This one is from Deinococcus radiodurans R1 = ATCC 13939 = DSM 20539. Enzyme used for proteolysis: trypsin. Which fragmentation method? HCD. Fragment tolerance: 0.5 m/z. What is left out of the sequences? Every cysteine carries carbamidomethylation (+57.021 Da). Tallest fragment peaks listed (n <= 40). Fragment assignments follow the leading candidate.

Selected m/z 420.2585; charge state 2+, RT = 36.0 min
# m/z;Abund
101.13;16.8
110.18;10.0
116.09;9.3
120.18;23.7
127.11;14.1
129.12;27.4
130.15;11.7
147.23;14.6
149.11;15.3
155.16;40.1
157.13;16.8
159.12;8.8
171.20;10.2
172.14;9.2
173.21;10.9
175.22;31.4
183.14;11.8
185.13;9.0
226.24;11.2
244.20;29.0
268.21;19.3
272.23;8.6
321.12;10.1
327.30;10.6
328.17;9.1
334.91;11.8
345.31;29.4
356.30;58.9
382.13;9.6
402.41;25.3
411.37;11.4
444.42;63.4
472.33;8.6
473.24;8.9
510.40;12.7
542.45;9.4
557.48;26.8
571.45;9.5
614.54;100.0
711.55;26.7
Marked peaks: a2 at 101.13, b2 at 129.12, y1-H2O at 157.13, y1 at 175.22, b3 at 226.24, y3-H2O at 327.30, y3 at 345.31, y7 2+ at 356.30, precursor-H2O 2+ at 411.37, y4 at 444.42, y5 at 557.48, y6 at 614.54, y7 at 711.55
Interpretation: GAPGIVVAR [confident]
Monoisotopic mass: 838.5025 Da | Intensity explained: 54% | Protein's organism: Deinococcus radiodurans | Order not fixed by the main ion series: G1-A2, V7-A8